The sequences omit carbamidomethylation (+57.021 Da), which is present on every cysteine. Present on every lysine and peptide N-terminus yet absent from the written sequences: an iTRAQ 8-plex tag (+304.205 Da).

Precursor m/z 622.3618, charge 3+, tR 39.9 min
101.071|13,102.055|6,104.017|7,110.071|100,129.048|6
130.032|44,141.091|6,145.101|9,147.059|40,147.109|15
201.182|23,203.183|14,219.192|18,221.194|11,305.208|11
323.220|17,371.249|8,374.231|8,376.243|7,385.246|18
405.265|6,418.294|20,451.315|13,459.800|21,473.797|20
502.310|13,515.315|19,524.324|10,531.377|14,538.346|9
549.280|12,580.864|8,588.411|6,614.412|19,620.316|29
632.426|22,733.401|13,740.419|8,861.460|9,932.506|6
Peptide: ILTHVAEMQSK
Estimated probability: 0.99
Mods: only the fixed ones
Theoretical neutral mass: 1864.0702 Da
Order taken from the database: V5-Q9
Fragment assignments: 101.071 -> immonium Q, 102.055 -> immonium E, 110.071 -> immonium H, 305.208 -> cleaved tag, 376.243 -> b4-18^2, 385.246 -> b4^2, 418.294 -> b1, 451.315 -> y1, 531.377 -> b2, 538.346 -> y2, 614.412 -> b3-18, 632.426 -> b3

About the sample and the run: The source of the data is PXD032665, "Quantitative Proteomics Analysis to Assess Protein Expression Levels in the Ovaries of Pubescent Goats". The sample is from Capra hircus. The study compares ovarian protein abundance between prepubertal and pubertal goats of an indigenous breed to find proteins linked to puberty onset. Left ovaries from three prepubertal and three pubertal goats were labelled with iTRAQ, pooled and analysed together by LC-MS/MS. The sample: strain: Anhui white goat; material: ovary; itraq mix: prepubertal and pubertal ovaries. Proteolysis: trypsin. Spectra were acquired on Q Exactive HF.